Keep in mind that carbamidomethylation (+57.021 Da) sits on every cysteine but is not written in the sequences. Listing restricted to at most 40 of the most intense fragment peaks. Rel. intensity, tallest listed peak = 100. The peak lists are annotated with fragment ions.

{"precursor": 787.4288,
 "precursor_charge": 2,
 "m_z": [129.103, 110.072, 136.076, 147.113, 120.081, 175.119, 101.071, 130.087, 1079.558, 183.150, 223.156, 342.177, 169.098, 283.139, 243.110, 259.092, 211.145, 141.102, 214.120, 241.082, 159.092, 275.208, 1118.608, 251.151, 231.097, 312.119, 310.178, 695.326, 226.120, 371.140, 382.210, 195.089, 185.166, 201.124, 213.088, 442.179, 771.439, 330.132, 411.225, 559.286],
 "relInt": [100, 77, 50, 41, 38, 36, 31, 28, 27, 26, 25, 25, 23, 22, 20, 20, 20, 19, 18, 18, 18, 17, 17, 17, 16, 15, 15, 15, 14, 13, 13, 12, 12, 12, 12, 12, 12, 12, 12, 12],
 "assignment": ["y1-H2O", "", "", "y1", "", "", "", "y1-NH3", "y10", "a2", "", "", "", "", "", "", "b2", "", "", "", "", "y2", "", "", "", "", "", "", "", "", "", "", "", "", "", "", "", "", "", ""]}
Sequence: LPAGGVGDMVMATVKK (90%)
Elemental formula: C68H120N18O20S2 | Monoisotopic mass: 1572.8368 Da | Bonds covered: 4 of 15 | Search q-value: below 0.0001 | Protein match: 60S ribosomal protein L23 (NCU02905, Q7SHJ9) | Protein positions: 51-66

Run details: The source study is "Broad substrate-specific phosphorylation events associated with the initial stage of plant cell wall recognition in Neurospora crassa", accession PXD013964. Sample species: Neurospora crassa. The sample: strain: FGSC 2489; genotype: wild type; medium: Vogel's salts, pre-grown on 2% sucrose; treatment: D-galacturonic acid + L-rhamnose; dose: 1 mM each; time: 2 minute. The protease here was trypsin. Instrument for these spectra: Q Exactive.